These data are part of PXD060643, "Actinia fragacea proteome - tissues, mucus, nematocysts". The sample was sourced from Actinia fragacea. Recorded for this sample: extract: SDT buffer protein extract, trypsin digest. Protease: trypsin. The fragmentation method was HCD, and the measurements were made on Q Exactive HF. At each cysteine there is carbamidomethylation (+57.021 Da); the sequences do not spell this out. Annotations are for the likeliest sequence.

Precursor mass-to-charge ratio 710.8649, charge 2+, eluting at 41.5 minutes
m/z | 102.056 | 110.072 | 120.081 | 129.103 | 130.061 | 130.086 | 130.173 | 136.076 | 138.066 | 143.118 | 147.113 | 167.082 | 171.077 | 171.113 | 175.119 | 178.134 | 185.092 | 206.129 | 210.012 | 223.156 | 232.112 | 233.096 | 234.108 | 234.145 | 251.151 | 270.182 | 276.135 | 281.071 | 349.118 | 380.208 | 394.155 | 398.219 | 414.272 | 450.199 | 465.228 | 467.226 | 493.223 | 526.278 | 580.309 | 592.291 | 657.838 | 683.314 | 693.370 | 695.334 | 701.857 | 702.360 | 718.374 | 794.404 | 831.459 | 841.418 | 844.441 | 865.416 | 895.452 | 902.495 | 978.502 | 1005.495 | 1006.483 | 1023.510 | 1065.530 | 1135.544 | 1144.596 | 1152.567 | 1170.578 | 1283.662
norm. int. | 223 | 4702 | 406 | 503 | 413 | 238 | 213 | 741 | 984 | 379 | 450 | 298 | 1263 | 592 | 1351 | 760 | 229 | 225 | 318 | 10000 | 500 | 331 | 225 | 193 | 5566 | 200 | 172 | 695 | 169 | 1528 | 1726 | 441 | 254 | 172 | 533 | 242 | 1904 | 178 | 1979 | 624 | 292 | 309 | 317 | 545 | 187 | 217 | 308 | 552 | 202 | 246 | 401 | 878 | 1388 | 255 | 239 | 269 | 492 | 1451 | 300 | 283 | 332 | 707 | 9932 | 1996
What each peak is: Imm-E 102.06, Imm-H 110.07, Imm-F 120.08, Imm-Y 136.08, y1 175.12, a2 223.16, b2 251.15, FQ internal 276.14, b3-H2O 380.21, b3 398.22, y3-NH3 450.20, y3 467.23, b4 526.28, y4 580.31, y5 695.33, parent-H2O++ 701.86, parent-H2O++ 13C 702.36, y6 794.40, b7 841.42, y7 895.45, y8-H2O 1005.50, y8-NH3 1006.48, y8 1023.51, y9-H2O 1152.57, y9 1170.58, y10 1283.66
Proposed sequence: HIFQTVDLYER [99%]
Calculated mass: 1419.7147 Da; Precursor error: +0.4 ppm; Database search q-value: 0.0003; From protein: Myophilin-like isoform X1 (LOC116302598, A0A6P8IMJ4); Position in protein: 109-119; Measured neutral mass: 1419.715 Da